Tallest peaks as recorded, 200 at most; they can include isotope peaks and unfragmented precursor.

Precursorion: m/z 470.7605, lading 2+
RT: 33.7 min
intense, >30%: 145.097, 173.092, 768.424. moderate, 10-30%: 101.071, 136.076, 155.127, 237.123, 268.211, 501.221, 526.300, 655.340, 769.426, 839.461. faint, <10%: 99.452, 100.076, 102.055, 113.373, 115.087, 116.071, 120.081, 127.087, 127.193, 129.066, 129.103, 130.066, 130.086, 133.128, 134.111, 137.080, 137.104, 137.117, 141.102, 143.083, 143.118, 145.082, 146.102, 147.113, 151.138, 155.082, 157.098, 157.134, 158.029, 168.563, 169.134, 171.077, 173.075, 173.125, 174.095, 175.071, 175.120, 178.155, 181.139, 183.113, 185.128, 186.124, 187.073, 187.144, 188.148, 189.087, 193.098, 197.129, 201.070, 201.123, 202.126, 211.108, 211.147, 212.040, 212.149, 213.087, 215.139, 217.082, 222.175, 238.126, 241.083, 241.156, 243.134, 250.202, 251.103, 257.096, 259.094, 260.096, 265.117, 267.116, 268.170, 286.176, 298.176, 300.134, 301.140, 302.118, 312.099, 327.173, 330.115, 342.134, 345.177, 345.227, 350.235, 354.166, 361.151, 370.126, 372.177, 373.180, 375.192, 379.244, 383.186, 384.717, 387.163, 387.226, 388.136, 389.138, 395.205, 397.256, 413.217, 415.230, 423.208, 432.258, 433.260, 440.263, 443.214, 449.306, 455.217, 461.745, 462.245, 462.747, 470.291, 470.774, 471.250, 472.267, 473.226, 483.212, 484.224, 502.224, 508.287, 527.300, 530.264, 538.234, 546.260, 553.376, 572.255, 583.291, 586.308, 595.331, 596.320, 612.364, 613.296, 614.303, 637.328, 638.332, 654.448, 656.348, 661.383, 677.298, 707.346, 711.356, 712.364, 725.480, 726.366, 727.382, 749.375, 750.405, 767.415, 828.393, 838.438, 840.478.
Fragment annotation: 155.13: y1, 268.21: y2, 397.26: y3, 526.30: y4, 655.34: y5, 768.42: y6, 384.72: y6++, 839.46: y7, 173.09: b2, 286.18: b3, 137.12: y1-H2O, 250.20: y2-H2O, 379.24: y3-H2O, 508.29: y4-H2O, 637.33: y5-H2O, 155.08: b2-H2O, 268.17: b3-H2O, 145.10: a2, 462.25: precursor-NH3++, 157.13: internal-AL-CO, 185.13: internal-AL, 215.14: internal-LE-CO, 241.08: internal-EE-H2O, 243.13: internal-LE, 259.09: internal-EE, 354.17: internal-LEE-H2O, 370.13: internal-EEE-H2O, 372.18: internal-LEE, 388.14: internal-EEE, 443.21: internal-ALEE, 501.22: internal-LEEE, 102.06: immonium E, 146.10: a2 M+1, 174.10: b2 M+1, 260.10: internal-EE M+1, 373.18: internal-LEE M+1, 389.14: internal-EEE M+1, 462.75: precursor-NH3++ M+1, 502.22: internal-LEEE M+1, 527.30: y4 M+1, 638.33: y5-H2O M+1, 656.35: y5 M+1, 769.43: y6 M+1
Proposed sequence: TALEEEIK[Label:13C(6)15N(2)]
How sure: 0.99
Modifications: a heavy SILAC label on K8
Theoretical neutral mass: 939.5004 Da
Error: +6.4 ppm
Matched intensity: 60%
Bonds covered: 7 of 7
Protein: Ras GTPase-activating-like protein IQGAP2 (IQGAP2, Q13576)
Species: Homo sapiens

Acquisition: Sample from Homo sapiens. SILAC HAP1 lysates (RIPA, 500 mM NaCl, sonication) pooled 1:1:1, acetone precipitated, trypsin digested; diGly antibody or TiO2 enrichment, SCX fractionation, StageTips; nanoLC C18 55 cm, DDA top15 HCD on Orbitrap. Conditions of this sample: strain: HAP1; material: cells; dose: 5 µM; time: 4 hours; extract: diGly (ubiquitin remnant) peptide enrichment. Enzymatic digestion was performed using trypsin. Instrument and fragmentation method: Q Exactive Plus, HCD.